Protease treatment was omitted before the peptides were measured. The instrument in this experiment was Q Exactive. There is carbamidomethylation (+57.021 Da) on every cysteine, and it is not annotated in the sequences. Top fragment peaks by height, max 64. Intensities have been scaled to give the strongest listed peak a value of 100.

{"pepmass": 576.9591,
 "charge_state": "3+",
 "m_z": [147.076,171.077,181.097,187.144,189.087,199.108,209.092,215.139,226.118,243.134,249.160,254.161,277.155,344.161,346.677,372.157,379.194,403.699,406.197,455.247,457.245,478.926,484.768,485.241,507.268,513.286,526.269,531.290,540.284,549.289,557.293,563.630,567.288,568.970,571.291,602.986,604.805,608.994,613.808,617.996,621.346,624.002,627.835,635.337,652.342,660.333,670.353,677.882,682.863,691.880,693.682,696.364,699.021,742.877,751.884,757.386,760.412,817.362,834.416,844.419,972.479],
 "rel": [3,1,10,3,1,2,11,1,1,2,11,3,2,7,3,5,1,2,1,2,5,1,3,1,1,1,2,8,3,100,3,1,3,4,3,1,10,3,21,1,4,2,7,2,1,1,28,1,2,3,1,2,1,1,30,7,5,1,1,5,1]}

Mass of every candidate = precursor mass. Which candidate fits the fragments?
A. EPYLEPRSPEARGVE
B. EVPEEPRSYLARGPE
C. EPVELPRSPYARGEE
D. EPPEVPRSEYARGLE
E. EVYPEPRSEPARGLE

Candidate A.

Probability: 0.99
What each peak is: y5 = 531.290, y6 = 660.333, y7 = 757.386, y7²⁺ = 379.194, y8 = 844.419, y10²⁺ = 549.289, y11²⁺ = 613.808, y12²⁺ = 670.353, y13²⁺ = 751.884, b8 = 972.479, y10-H2O²⁺ = 540.284, y11-H2O²⁺ = 604.805, y13-H2O²⁺ = 742.877, b2-H2O = 209.092, b3-H2O = 372.157, b4-H2O = 485.241, b9-H2O²⁺ = 526.269, a2 = 199.108, internal LE-CO = 215.139, internal LE = 243.134, internal YL-CO = 249.160, internal PR = 254.161, internal YL = 277.155, internal YLE = 406.197, internal PRSPE = 567.288